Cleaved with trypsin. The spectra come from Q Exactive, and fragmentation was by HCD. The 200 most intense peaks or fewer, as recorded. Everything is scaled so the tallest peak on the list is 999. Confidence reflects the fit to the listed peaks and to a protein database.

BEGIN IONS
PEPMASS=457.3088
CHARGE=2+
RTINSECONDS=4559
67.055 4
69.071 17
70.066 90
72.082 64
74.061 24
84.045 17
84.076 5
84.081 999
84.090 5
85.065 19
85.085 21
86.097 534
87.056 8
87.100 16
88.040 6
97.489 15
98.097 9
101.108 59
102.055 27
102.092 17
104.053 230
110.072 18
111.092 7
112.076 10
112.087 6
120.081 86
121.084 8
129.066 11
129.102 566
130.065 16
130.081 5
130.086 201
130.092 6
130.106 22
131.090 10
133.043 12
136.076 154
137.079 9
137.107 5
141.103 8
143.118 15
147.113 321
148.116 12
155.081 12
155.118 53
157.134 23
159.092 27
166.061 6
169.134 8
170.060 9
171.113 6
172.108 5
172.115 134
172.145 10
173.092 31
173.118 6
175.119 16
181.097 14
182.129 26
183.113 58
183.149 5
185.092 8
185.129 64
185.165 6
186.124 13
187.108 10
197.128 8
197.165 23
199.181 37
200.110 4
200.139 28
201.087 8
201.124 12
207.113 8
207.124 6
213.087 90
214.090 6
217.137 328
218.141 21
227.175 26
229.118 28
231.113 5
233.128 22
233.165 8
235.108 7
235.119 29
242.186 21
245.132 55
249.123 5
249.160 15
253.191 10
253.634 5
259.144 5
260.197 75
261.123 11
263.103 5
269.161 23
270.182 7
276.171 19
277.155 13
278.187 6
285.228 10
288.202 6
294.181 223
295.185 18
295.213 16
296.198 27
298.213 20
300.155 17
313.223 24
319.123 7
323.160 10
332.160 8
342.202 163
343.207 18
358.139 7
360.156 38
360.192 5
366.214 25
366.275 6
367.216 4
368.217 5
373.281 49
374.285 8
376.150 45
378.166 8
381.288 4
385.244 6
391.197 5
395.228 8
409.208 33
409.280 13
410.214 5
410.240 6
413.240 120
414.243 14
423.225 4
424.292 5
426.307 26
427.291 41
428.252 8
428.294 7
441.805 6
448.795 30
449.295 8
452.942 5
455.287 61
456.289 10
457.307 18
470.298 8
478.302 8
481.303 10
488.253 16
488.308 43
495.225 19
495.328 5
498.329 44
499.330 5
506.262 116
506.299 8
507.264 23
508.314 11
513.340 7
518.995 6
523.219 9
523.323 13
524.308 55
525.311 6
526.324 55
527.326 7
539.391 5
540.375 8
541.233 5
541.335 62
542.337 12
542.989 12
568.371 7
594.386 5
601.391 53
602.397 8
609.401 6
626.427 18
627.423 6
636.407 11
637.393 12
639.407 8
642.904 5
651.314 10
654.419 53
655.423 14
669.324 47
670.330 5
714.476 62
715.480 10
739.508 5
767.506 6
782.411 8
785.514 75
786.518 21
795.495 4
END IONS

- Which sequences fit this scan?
  DIALLKLK
Confidence in the match: very strong
Other possibilities: none found

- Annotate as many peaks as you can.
  84.081 = K-NH3 immonium | 129.102 = y1-H2O | 86.097 = L/I immonium | 147.113 = y1 | 130.086 = y1-NH3 | 413.240 = b4 | 260.197 = y2 | 101.108 = K immonium | 526.324 = b5 | 654.419 = b6 | 498.329 = a5 | 448.795 = p-NH3 2+ | 229.118 = b2 | 426.307 = int ALLK | 85.085 = K-NH3 immonium M+1 | 242.186 = y2-H2O | 298.213 = int IAL | 457.307 = p 2+ | 626.427 = a6 | 300.155 = b3 | 87.100 = L/I immonium M+1 | 655.423 = b6 M+1 | 414.243 = b4 M+1 | 201.124 = a2 | 637.393 = b6-NH3 | 148.116 = y1 M+1 | 636.407 = b6-H2O | 508.314 = b5-H2O | 131.090 = y1-NH3 M+1 | 449.295 = p-NH3 2+ M+1 | 395.228 = b4-H2O | 527.326 = b5 M+1 | 88.040 = a1 | 767.506 = b7 | 385.244 = a4 | 739.508 = a7 | 499.330 = a5 M+1

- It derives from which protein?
  Prothrombin (F2, P00735, Bos taurus), residues 465 to 472.

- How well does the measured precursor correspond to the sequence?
  That is an error of +2.5 ppm, since the calculated m/z is 457.3077.

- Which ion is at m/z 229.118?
  m/z 229.118, ion b2, the first 2 residues (DI), charge 1+.

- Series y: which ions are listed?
  y1 and y2.